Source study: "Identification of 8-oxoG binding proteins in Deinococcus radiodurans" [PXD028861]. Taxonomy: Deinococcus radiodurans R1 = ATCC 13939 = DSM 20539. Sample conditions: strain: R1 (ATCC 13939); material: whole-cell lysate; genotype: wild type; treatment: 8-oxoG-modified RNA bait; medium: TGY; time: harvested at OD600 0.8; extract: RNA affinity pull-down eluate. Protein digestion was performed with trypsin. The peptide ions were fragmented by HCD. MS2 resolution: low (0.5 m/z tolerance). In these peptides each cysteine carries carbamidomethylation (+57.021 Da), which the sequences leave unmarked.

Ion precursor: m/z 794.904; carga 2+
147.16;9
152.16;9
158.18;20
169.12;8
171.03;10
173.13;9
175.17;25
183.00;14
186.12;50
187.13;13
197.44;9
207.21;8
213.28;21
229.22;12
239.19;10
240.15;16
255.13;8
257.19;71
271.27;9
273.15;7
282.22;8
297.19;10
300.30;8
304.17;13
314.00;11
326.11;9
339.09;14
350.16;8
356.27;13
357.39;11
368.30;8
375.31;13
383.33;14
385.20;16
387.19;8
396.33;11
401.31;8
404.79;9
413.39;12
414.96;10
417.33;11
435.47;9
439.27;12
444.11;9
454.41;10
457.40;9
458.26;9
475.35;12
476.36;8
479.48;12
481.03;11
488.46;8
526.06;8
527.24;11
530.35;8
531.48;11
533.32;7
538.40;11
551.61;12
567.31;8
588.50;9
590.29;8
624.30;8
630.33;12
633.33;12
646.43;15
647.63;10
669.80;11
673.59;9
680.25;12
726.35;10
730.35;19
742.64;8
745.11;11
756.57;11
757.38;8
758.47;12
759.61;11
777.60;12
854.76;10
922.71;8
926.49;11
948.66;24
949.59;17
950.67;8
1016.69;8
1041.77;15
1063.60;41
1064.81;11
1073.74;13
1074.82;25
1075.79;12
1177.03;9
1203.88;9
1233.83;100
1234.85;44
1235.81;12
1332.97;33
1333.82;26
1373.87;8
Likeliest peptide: NAAVGLDSEMALLER, near certain, 99%
Elemental formula: C66H113N19O24S | Calculated mass: 1587.7927 Da | Share of listed intensity explained: 41% | Bonds covered: 10 of 14 | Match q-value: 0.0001 | Taxon: Deinococcus radiodurans | Precursor neutral mass: 1587.793 Da | Order taken from the database: N1-A2, S8-A11
Labelled peaks: 175.17 y1+; 304.17 y2+; 417.33 y3+; 530.35 y4+; 948.66 y8+; 1063.60 y9+; 1233.83 y11+; 1332.97 y12+; 186.12 b2+; 257.19 b3+; 356.27 b4+; 413.39 b5+; 169.12 b2-NH3+; 239.19 b3-H2O+; 240.15 b3-NH3+; 396.33 b5-NH3+; 229.22 a3+; 385.20 a5+; 158.18 a2+ or y1-NH3+; 949.59 y8+ isotope; 1234.85 y11+ isotope; 1333.82 y12+ isotope